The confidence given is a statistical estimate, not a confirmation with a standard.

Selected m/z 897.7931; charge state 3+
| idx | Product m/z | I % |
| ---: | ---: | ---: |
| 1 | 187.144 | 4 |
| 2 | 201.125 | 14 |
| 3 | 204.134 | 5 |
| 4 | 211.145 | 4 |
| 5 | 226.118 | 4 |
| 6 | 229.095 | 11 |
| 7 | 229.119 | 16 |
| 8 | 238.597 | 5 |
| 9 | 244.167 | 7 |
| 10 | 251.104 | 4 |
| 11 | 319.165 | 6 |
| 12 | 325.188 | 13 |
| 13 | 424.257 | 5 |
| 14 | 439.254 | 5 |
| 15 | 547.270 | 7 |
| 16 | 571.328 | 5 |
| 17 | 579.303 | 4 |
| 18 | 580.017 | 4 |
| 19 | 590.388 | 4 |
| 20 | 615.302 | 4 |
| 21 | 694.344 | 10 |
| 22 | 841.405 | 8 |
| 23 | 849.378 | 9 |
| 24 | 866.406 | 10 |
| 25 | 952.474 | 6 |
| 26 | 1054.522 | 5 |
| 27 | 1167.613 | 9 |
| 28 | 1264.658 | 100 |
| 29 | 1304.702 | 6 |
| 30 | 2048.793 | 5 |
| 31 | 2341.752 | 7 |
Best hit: NNIDVFYFSTLIPLNVFFVEDGK (prob. 90%)
Monoisotopic mass: 2690.3632 Da | Backbone bonds with an ion: 10 of 22 | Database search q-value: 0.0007 | Source protein: AP complex subunit beta (ap2b1, Q6NYJ9) | Location: 823-845
Peak assignments:
m/z 201.125: ID-CO internal
m/z 204.134: y2
m/z 211.145: IP internal
m/z 229.095: b2
m/z 229.119: ID internal
m/z 319.165: y3
m/z 325.188: PLN internal
m/z 424.257: PLNV internal
m/z 547.270: y5
m/z 571.328: PLNVF internal
m/z 694.344: y6
m/z 841.405: y7
m/z 849.378: b7-NH3
m/z 866.406: b7
m/z 1054.522: y9
m/z 1167.613: y10
m/z 1264.658: y11

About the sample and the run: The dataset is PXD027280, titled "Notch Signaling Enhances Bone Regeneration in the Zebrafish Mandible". Sample origin: Danio rerio. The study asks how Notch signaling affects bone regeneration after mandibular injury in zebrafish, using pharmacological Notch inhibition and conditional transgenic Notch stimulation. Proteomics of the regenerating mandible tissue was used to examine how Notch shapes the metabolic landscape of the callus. Sample details: material: regenerating mandible tissue. Proteolysis was carried out with trypsin. Data acquired on Q Exactive HF. Multiply charged fragments may be listed at their singly charged m/z, since the data were charge-deconvoluted.